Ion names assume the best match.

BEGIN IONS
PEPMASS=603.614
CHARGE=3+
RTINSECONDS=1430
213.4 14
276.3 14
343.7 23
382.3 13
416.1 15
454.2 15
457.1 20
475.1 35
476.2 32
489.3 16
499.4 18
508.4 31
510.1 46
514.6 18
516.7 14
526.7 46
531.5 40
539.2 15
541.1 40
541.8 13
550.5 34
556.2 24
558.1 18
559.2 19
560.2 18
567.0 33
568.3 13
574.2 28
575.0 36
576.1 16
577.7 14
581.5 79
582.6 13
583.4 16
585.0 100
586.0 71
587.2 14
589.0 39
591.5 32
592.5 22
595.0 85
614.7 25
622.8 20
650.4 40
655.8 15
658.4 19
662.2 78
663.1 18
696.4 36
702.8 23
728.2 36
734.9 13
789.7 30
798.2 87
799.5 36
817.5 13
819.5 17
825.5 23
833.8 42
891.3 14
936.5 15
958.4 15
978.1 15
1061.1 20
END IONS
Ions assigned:
ion	m/z
y2	276.3
y6	662.2
y8^2	454.2
y10^2	541.1
y11^2	614.7
y12^2	650.4
y15^2	798.2
y16^2	833.8
b5	382.3
b6	510.1
b8	728.2
b12^2	574.2
b15^2	702.8
b14-H2O^2	658.4
y6 isotope	663.1
Proposed peptide: AAAPAQAFSSNMGEAETR, firm, 99%
Modifications: none
Elemental formula: C74H117N23O28S
Intensity explained: 28%
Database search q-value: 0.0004
Source protein: Dihydrolipoamide acetyltransferase component of pyruvate dehydrogenase complex (C8U37_101219, A0A2T5IRD0)
Protein's organism: Trichococcus patagoniensis
Observed mass: 1807.820 Da
Stretches of unproven order: P4-A5, N11-M12, G13-A15, T17-R18

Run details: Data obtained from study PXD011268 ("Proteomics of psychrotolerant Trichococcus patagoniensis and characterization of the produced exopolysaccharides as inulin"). This sample is of Trichococcus patagoniensis origin. The sample: strain: DSM 18806T; material: cells; treatment: growth at 30 °C; extract: French press lysate, in-gel tryptic digest; fraction: gel slice a. Proteins were cut into peptides with trypsin. Fragmentation: CID; instrument: LTQ Orbitrap. Low-resolution MS/MS; allow 0.5 m/z on fragment masses.